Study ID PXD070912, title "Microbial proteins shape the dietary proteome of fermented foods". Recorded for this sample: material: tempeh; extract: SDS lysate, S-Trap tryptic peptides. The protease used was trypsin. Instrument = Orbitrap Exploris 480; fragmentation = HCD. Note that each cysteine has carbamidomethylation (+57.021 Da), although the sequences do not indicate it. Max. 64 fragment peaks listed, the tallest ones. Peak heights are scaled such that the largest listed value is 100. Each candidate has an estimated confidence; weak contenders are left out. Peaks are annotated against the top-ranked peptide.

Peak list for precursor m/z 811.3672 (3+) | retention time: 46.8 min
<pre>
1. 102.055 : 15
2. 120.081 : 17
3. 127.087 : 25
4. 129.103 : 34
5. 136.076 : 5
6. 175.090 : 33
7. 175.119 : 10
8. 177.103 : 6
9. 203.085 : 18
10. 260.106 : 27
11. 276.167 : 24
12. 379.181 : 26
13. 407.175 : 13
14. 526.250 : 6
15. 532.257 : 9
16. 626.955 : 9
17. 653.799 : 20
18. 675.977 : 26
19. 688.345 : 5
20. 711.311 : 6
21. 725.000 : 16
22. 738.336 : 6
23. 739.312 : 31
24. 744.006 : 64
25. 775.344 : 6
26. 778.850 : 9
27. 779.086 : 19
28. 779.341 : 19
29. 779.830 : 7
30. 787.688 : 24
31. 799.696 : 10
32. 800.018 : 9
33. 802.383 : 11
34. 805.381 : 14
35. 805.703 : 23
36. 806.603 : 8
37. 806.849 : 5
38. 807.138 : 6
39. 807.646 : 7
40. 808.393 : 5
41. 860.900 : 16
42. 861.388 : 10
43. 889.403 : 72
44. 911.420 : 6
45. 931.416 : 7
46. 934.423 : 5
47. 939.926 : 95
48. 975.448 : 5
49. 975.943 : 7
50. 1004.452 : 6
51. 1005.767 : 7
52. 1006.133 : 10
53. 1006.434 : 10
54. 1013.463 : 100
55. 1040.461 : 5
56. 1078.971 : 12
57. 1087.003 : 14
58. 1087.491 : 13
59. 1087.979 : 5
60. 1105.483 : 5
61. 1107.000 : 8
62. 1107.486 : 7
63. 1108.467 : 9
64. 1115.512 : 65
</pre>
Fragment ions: 175.119 (y1), 276.167 (y2), 653.799 (y10^2), 711.311 (y11^2), 860.900 (y14^2), 889.403 (y15^2), 939.926 (y16^2), 1013.463 (y17^2), 1087.003 (y18^2), 725.000 (y18^3), 1115.512 (y19^2), 744.006 (y19^3), 787.688 (y20^3), 203.085 (b2), 260.106 (b3), 407.175 (b4), 1078.971 (b19^2), 931.416 (y16-NH3^2), 1004.452 (y17-H2O^2), 1107.000 (y19-NH3^2), 175.090 (a2), 379.181 (a4), 102.055 (E immonium), 120.081 (F immonium)
Suggested sequence: AMGFFTGGNKDQTREEEEETR - confident, 99%
Mods: none
Chemical formula: C100H154N30O39S
Calculated mass: 2431.0710 Da
Precursor mass error: +3.6 ppm
Intensity explained: 62%
Cleavages seen: 11 of 20
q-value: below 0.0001
Precursor neutral mass: 2431.080 Da
Order not shown by the fragments: G8-K10, Q12-E19